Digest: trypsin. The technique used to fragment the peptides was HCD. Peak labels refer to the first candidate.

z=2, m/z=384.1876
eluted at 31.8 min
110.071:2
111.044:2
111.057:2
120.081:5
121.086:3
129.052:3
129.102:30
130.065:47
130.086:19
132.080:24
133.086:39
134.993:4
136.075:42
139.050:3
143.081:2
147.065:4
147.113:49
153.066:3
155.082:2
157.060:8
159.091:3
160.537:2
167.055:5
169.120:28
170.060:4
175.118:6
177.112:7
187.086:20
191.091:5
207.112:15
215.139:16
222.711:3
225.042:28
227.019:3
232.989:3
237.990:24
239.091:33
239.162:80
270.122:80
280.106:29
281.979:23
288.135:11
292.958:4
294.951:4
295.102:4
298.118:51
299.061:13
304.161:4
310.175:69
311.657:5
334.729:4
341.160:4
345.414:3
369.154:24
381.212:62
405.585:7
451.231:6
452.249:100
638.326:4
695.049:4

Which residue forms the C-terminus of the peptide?
Lysine, symbol K.

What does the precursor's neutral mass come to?
M = (m/z − 1.00728) × 2 = 766.361 Da.

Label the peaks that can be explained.
y(1)+ = 147.113, y(2)+ = 310.175, y(3)+ = 381.212, y(4)+ = 452.249, y(5)+ = 638.326, y(1)-H2O+ = 129.102, y(1)-NH3+ = 130.086, b(2)-H2O+ = 298.118, b(3)-H2O+ = 369.154, a(2)+ = 288.135, immonium Y = 136.075, immonium W = 159.091

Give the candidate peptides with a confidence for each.
- EWAAYK	0.99

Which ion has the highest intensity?
Assignment for m/z 452.249: y(4)+, i.e. the last 4 residues (AAYK), charge 1+.

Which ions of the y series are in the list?
y1, y2, y3, y4 and y5.

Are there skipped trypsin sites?
Count: 0.